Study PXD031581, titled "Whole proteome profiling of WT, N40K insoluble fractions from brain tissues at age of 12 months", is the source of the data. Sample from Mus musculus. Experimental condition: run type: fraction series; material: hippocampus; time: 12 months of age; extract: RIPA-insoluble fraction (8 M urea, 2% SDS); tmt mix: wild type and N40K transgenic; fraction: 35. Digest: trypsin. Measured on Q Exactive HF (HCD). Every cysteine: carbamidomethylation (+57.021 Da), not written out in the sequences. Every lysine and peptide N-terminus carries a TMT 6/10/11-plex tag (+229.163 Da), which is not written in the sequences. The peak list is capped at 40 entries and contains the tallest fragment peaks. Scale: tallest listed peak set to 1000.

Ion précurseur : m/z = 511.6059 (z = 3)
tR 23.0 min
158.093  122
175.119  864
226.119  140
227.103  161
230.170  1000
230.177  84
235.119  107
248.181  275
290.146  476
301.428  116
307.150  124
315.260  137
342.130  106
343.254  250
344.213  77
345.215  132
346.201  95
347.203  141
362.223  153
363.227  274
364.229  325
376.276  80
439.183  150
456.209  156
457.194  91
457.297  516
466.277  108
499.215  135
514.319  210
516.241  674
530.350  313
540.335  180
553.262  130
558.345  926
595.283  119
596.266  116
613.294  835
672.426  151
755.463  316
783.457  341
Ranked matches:
#1 LNTPQHPPEDR, 99%
Modified residues: only the fixed ones
Molecular formula: C63[13C]4H106N19[15N]O21
Share of listed intensity explained: 76%
Bond coverage: 8 of 10
Protein match: Junctophilin-1 (Jph1, Q9ET80)
Location: 556-566
Taxon: Mus musculus
Fragment assignments: 158.093 -> y1-NH3, 175.119 -> y1, 226.119 -> PQ internal, 227.103 -> PE internal, 230.170 -> intact tag, 235.119 -> HP internal, 290.146 -> y2, 307.150 -> y5^2, 315.260 -> a1, 342.130 -> PED internal, 343.254 -> b1, 439.183 -> PPED internal, 457.297 -> b2, 499.215 -> y4-NH3, 516.241 -> y4, 530.350 -> a3, 540.335 -> b3-H2O, 558.345 -> b3, 595.283 -> y5-H2O, 596.266 -> y5-NH3, 613.294 -> y5, 755.463 -> a5, 783.457 -> b5